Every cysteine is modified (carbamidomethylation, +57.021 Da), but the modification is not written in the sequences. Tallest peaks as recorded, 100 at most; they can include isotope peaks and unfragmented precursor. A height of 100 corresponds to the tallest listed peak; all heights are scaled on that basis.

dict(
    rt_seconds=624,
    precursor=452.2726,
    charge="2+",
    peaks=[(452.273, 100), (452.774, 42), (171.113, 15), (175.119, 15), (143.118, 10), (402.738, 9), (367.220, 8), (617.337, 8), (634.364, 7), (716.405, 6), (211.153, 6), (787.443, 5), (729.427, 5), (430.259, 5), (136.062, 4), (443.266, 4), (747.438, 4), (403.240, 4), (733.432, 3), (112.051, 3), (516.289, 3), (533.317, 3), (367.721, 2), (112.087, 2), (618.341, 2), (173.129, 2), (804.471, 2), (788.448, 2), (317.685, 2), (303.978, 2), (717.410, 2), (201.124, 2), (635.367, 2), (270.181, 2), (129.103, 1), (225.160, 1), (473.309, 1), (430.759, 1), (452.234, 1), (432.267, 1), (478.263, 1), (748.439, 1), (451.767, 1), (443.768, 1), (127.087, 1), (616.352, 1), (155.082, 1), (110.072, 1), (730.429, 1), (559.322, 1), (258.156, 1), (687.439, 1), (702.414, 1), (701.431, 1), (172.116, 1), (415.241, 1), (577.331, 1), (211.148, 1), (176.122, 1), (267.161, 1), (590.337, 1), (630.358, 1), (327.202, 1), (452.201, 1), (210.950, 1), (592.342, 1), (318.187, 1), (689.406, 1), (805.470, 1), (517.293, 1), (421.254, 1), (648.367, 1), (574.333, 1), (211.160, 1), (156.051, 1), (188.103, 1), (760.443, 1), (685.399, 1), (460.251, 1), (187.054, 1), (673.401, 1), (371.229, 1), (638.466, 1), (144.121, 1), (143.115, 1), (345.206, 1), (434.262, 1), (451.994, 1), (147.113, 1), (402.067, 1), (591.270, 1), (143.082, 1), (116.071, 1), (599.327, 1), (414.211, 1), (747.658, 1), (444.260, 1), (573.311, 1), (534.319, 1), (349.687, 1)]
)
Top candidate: VAVTTTRR
Match probability: 99%
Mods: none
Calculated monoisotopic mass: 902.5298 Da
Precursor mass error: +1.0 ppm
Intensity explained: 84%
Backbone bonds with an ion: 6 of 7
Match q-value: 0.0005
Protein match: RNA-binding Raly-like protein (Ralyl, Q8BTF8)
Position in protein: 161-168
Precursor neutral mass: 902.531 Da
Explained peaks: {"452.273": "precursor++", "452.774": "precursor++ isotope", "171.113": "b2", "175.119": "y1", "143.118": "a2", "402.738": "y7++", "367.220": "y6++", "617.337": "y5-NH3", "634.364": "y5", "716.405": "y6-NH3", "787.443": "y7-NH3", "729.427": "b7", "443.266": "precursor-H2O++", "403.240": "y7++ isotope", "733.432": "y6", "516.289": "y4-NH3", "533.317": "y4", "367.721": "y6++ isotope", "112.087": "R-NH3 immonium", "618.341": "y5-NH3 isotope", "173.129": "int VT-CO", "804.471": "y7", "788.448": "y7-NH3 isotope", "317.685": "y5++", "717.410": "y6-NH3 isotope", "201.124": "int VT", "635.367": "y5 isotope", "270.181": "b3", "432.267": "y3", "443.768": "precursor-H2O++ isotope", "616.352": "y5-H2O", "730.429": "b7 isotope", "258.156": "y4-H2O++", "701.431": "a7", "172.116": "b2 isotope", "415.241": "y3-NH3", "176.122": "y1 isotope", "267.161": "y4++", "318.187": "y5++ isotope", "805.470": "y7 isotope", "517.293": "y4-NH3 isotope", "460.251": "int TTTR", "371.229": "b4", "144.121": "a2 isotope", "534.319": "y4 isotope"}

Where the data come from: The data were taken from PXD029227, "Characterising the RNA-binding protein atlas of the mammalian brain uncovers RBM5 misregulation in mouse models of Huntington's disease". The biological source of the sample is Mus musculus. Digest: trypsin. Fragmented using HCD.